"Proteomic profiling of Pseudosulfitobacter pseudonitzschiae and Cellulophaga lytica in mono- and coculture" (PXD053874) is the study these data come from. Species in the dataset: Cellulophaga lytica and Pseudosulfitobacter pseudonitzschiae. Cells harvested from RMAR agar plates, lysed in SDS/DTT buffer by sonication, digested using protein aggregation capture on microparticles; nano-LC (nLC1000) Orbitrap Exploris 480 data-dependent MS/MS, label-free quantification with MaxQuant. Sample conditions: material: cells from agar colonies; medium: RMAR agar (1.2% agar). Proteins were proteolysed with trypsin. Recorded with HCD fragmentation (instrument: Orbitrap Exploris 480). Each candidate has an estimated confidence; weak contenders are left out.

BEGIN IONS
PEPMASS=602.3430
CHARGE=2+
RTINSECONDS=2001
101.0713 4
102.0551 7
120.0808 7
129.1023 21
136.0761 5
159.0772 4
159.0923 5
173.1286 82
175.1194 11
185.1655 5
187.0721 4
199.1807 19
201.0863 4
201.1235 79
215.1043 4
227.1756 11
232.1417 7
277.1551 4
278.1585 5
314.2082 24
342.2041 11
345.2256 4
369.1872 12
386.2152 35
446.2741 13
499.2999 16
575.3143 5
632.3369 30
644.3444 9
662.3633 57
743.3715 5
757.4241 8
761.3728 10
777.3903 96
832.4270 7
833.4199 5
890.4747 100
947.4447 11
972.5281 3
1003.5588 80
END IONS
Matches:
- TVILDYLPNR (99%)
Modified residues: none; Elemental formula: C55H90N14O16; Intensity explained: 77%; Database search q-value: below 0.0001; Protein match: Ribonuclease HII (Celly_0673, F0RBA5); Residues: 25-34; Residues whose order the peaks leave open: T1-V2, P8-N9
Fragment ions: 136.08 immonium Y, 173.13 a2+, 175.12 y1+, 199.18 internal IL-CO, 201.12 b2+, 227.18 internal IL, 277.16 internal YL, 314.21 b3+, 342.20 internal ILD, 369.19 y3-NH3+, 386.22 y3+, 499.30 y4+, 662.36 y5+, 777.39 y6+, 890.47 y7+, 1003.56 y8+